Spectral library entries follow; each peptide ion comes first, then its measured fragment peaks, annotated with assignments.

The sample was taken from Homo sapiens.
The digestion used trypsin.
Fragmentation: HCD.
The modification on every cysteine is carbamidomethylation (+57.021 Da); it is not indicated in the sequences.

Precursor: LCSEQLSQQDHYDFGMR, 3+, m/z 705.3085
131.118; 100
510.249; 75 y4
577.273; 62
692.290; 54 y11^2+
226.119; 53
274.122; 52 b2
920.899; 48 y15^2+
129.102; 44
804.351; 40 y13-NH3^2+
590.341; 35
175.119; 34 y1
925.397; 33 y7
101.071; 31 Q immonium
749.333; 31 y12^2+ 13C
788.339; 29 y6
325.187; 29
345.140; 29 internal-SEQ
1383.570; 28 y11
900.516; 27
110.072; 27 H immonium
246.127; 26 a2
1040.428; 25 y8
257.095; 23
157.133; 23
640.264; 23 y10-NH3^2+
126.055; 22
1168.486; 22 y9
288.203; 22
1187.673; 22
120.081; 22 F immonium
186.076; 22
204.087; 21
133.043; 21 C(cam) immonium
625.275; 20 y5
748.831; 20 y12^2+
136.076; 20 Y immonium
688.350; 20
183.113; 19
147.113; 19
1088.589; 19
217.082; 17 internal-SE
363.181; 16 y3
912.378; 16 y15-NH3^2+
565.801; 15
155.118; 15
1384.510; 14
138.055; 14
254.150; 14
144.065; 14
735.402; 13
130.086; 13
920.492; 13
693.279; 13
1041.400; 12
240.095; 12
812.850; 12
1169.458; 11
1049.508; 11
270.143; 11
803.848; 11 y13-H2O^2+
868.369; 11 y14-H2O^2+
591.335; 11
1000.902; 11
242.148; 11 internal-QL
P(correct): 99%

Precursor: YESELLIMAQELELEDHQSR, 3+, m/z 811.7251
136.076; 100 Y immonium
265.119; 80 a2
293.113; 56 b2
330.166; 41 internal-SEL
793.367; 38 y13^2+
1013.465; 35 y8
527.269; 33 y4
849.910; 33 y14^2+
1126.550; 32 y9
974.516; 31
884.422; 29 y7
771.338; 25 y6
861.432; 25
1255.592; 25 y10
1103.559; 25
906.452; 24 y15^2+
443.250; 23 internal-SELL
1454.689; 23 y12
727.847; 23 y12^2+
1585.731; 22 y13
217.082; 22 internal-ES
642.296; 20 y5
227.176; 17 internal-LL
732.389; 17
1383.650; 16 y11
1071.032; 16 y18^2+
619.305; 15
380.145; 13 b3
104.053; 12 M immonium
199.181; 11 internal-LL-CO
390.210; 11 y3
159.092; 11
491.209; 11
505.262; 11
243.134; 11 internal-EL
963.495; 10 y16^2+ 13C
262.151; 9 y2
683.817; 9 y11-NH3^2+
362.135; 9 b3-H2O
202.087; 9
556.334; 9
509.189; 9 b4
962.995; 8 y16^2+
692.328; 8 y11^2+
460.185; 7 internal-MAQE
102.055; 7 E immonium
346.125; 7 internal-ESE
200.103; 7 internal-AQ
388.162; 7
594.277; 7 a5
459.209; 7 internal-ESEL
312.155; 7 internal-SEL-H2O
519.203; 7
331.144; 6 internal-MAQ
622.273; 6 b5
1403.682; 6 b12-NH3
356.219; 6 internal-ELL
491.177; 6 b4-H2O
735.359; 6 b6
329.146; 6 internal-AQE
191.085; 6
573.268; 6
425.239; 6
245.132; 6 internal-IM
P(correct): 99%

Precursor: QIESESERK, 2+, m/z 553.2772
544.769; 100 p-NH3^2+
544.273; 72 p-H2O^2+
864.406; 57 y7
214.155; 36 a2
197.129; 34
735.364; 33 y6
129.102; 25 y1-H2O
196.144; 23
102.055; 23 E immonium
110.072; 21
147.113; 19 y1
480.225; 19 b8^2+
519.289; 18 y4
175.119; 18
499.766; 14
129.066; 13
529.383; 13
224.139; 13 b2-H2O
368.185; 12 y6^2+
199.072; 11 internal-ES-H2O
130.086; 11 y1-NH3
535.763; 11
225.123; 10 b2-NH3
535.266; 10
210.025; 9
648.332; 9 y5
846.395; 9 y7-H2O
217.082; 8 internal-ES
216.098; 8
861.271; 8
252.109; 8
853.420; 7
1000.291; 7
423.700; 7 y7-H2O^2+
303.214; 7 y2
486.285; 7
242.150; 6 b2
645.333; 6
353.183; 6 b3-H2O
432.709; 5 y7^2+
101.071; 5 a1
866.401; 5
112.087; 5 R-NH3 immonium
498.759; 5
465.753; 5
401.287; 5
536.257; 5
977.478; 5
782.391; 5
345.224; 5
481.242; 4
305.136; 4
471.222; 4 b8-H2O^2+
432.257; 4 y3
240.134; 3
354.168; 3 b3-NH3
244.093; 3
307.144; 3
499.267; 3
607.268; 2
391.700; 2
171.076; 2
371.191; 2 b3
169.134; 2
P(correct): 99%